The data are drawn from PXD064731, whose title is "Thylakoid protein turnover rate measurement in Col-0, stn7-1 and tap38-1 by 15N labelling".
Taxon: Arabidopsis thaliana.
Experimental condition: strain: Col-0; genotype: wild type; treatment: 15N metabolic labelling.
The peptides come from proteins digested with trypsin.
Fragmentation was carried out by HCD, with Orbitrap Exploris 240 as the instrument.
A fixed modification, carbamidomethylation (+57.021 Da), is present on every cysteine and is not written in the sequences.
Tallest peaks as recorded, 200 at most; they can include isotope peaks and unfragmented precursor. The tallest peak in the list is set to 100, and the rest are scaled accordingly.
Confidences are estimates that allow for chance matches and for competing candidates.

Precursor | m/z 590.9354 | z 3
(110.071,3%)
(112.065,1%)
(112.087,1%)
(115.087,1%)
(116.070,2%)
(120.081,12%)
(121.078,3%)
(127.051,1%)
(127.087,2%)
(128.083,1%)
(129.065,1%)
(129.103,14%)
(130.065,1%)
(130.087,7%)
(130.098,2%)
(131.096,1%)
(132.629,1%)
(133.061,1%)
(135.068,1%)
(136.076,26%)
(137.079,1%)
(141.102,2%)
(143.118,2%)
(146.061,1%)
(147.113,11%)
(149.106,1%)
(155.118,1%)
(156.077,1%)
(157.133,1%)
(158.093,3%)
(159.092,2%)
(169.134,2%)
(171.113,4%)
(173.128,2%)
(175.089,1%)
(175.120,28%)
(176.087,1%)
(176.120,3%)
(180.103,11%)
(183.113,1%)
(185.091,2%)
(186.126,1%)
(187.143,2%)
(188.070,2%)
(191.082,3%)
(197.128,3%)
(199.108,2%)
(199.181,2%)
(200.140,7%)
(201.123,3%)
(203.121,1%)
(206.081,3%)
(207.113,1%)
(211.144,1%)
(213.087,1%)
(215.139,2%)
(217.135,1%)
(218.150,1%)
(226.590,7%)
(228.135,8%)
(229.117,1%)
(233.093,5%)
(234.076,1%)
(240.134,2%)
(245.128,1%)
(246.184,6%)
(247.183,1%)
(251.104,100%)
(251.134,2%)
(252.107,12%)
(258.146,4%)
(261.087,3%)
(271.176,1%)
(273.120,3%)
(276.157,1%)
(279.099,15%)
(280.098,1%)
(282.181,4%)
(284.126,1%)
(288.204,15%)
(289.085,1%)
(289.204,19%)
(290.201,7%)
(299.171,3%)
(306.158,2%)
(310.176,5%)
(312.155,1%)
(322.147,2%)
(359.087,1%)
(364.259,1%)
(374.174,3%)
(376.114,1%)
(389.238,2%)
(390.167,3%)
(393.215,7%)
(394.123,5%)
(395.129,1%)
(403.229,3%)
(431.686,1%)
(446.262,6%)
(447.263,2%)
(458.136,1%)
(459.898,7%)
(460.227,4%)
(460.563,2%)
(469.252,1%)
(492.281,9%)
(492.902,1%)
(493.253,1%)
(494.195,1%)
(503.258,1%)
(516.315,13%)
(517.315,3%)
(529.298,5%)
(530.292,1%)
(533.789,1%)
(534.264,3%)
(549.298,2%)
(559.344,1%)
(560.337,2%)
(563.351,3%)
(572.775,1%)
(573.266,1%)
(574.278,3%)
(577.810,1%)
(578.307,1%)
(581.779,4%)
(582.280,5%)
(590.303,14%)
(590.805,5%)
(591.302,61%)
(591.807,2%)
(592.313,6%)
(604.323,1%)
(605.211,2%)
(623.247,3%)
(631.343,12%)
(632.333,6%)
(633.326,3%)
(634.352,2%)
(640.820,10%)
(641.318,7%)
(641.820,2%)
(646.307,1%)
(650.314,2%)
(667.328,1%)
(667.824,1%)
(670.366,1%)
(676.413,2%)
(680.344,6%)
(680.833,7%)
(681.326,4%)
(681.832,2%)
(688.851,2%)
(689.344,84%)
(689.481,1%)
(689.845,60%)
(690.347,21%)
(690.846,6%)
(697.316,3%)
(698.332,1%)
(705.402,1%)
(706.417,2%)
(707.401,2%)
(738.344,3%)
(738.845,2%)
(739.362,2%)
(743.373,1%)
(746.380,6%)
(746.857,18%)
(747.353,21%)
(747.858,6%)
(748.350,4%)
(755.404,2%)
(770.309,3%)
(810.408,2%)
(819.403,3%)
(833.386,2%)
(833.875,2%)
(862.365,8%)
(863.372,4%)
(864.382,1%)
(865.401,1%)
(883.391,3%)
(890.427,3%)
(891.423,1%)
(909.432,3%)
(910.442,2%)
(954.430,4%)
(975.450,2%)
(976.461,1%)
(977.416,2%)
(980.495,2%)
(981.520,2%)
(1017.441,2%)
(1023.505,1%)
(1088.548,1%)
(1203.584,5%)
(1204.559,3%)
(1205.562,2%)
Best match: DYDPTNRYN(deam)DLLDR, probability 98%
Modified residues: deamidation on N9
Monoisotopic mass: 1769.7857 Da
Precursor mass error: -0.7 ppm
Intensity explained: 52%
Cleavages seen: 8 of 13
Observed mass: 1769.784 Da
Identified fragments:
  112.09 imm. R-NH3
  136.08 imm. Y
  137.08 imm. Y 13C
  158.09 y1-NH3
  171.11 internal-PT-CO
  175.12 y1
  185.09 internal-DP-CO
  199.11 internal-PT
  201.12 internal-DL-CO
  213.09 internal-DP
  229.12 internal-DL
  251.10 a2
  252.11 a2 13C
  261.09 b2-H2O
  273.12 y2-NH3
  279.10 b2
  376.11 b3-H2O
  394.12 b3
  395.13 b3 13C
  403.23 y3
  431.69 b7^2
  459.90 y11^3
  469.25 internal-PTNR
  516.32 y4
  517.32 y4 13C
  581.78 y9-NH3^2
  582.28 y9-NH3^2 13C
  631.34 y5
  640.82 y10^2
  641.32 y10^2 13C
  641.82 y10^2 13C2
  680.34 y11-H2O^2
  680.83 y11-NH3^2
  689.34 y11^2
  689.85 y11^2 13C
  690.35 y11^2 13C2
  690.85 y11^2 13C3
  738.34 y12-NH3^2
  738.85 y12-NH3^2 13C
  746.86 y12^2
  747.35 y12^2 13C
  747.86 y12^2 13C2
  862.37 b7
  863.37 b7 13C
  864.38 b7 13C2
  909.43 y7
  910.44 y7 13C